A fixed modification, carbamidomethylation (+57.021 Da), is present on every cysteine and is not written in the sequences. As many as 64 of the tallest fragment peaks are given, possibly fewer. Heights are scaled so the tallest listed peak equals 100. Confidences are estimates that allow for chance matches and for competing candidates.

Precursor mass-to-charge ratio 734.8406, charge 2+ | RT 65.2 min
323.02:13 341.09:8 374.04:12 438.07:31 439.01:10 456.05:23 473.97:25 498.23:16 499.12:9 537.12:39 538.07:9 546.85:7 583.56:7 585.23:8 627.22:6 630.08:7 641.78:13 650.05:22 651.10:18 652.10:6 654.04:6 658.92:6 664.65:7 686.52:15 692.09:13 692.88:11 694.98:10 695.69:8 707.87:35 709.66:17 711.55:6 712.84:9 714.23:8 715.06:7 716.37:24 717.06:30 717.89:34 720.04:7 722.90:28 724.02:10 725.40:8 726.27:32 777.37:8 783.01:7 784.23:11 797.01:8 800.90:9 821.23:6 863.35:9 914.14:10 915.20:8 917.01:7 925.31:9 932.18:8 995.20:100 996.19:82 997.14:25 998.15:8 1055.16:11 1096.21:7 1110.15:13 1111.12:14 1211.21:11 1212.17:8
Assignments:
341.09 → b4-H2O
374.04 → y3
456.05 → b5-H2O
473.97 → b5
498.23 → y8²⁺
537.12 → y4
538.07 → y4+i
641.78 → y11²⁺
650.05 → y5
654.04 → b7-H2O
797.01 → y6
914.14 → b9-H2O
932.18 → b9
995.20 → y8
1110.15 → y9
1211.21 → y10
1212.17 → y10+i
First choice: EGATDPTFLYFAH
Reliability: 0.99
Other possibilities: none close
Formula: C69H93N15O21; Precursor mass error: -0.3 ppm; Bonds covered: 8 of 12; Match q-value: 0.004; Termini: one end was not made by the enzyme; Order not shown by the fragments: E1-G2, P6-T7, F11-H13

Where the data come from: The digesting enzyme was trypsin. Note that fragmentation was by CID. The fragment scans are low resolution (about ±0.5 m/z).